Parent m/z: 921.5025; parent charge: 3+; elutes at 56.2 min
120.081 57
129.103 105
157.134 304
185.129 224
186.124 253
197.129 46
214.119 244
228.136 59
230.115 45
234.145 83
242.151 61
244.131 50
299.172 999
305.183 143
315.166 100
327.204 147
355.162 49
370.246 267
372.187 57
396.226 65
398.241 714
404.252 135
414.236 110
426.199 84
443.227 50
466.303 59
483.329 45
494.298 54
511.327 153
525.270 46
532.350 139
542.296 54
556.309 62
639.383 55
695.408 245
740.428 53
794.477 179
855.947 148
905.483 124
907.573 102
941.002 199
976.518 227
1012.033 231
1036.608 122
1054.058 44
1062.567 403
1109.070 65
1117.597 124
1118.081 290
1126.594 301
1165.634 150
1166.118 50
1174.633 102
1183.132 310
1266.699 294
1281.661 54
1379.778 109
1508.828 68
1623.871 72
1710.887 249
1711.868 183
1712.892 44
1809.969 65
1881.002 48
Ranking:
1) AINVLQTAAAVSDEITEEIVYKVASK (99%)
Molecular formula: C122H204N30O42 | Theoretical neutral mass: 2761.4749 Da | Precursor error: +3.9 ppm | Share of listed intensity explained: 90% | Bond coverage: 23 of 25 | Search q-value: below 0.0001 | Protein match: Replication factor C small subunit (rfcS, Q6M044) | Protein positions: 198-223 | Observed mass: 2761.486 Da
Identified fragments:
234.145,y2
305.183,y3
404.252,y4
532.350,y5
695.408,y6
794.477,y7
907.573,y8
1036.608,y9
1165.634,y10
1266.699,y11
1379.778,y12
1508.828,y13
1623.871,y14
1710.887,y15
855.947,y15++
1809.969,y16
905.483,y16++
1881.002,y17
941.002,y17++
976.518,y18++
1012.033,y19++
1062.567,y20++
1126.594,y21++
1183.132,y22++
185.129,b2
299.172,b3
398.241,b4
511.327,b5
639.383,b6
740.428,b7
129.103,y1-H2O
1054.058,y20-NH3++
1117.597,y21-H2O++
1118.081,y21-NH3++
1174.633,y22-NH3++
494.298,b5-NH3
157.134,a2
370.246,a4
483.329,a5
186.124,internal-NV-CO
214.119,internal-NV
228.136,internal-IN
230.115,internal-QT
242.151,internal-LQ
244.131,internal-TAA
315.166,internal-TAAA
327.204,internal-INV
372.187,internal-QTAA
414.236,internal-LQTA

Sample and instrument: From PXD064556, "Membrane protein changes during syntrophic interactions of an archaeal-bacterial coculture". Organisms in this study: Nitratidesulfovibrio vulgaris str. Hildenborough and Methanococcus maripaludis S2. Sample details: treatment: monoculture; material: whole cells; medium: CCMA medium, anaerobic, 37 °C; time: stationary phase. Protease used: trypsin. Acquired on Orbitrap Exploris 480 with HCD.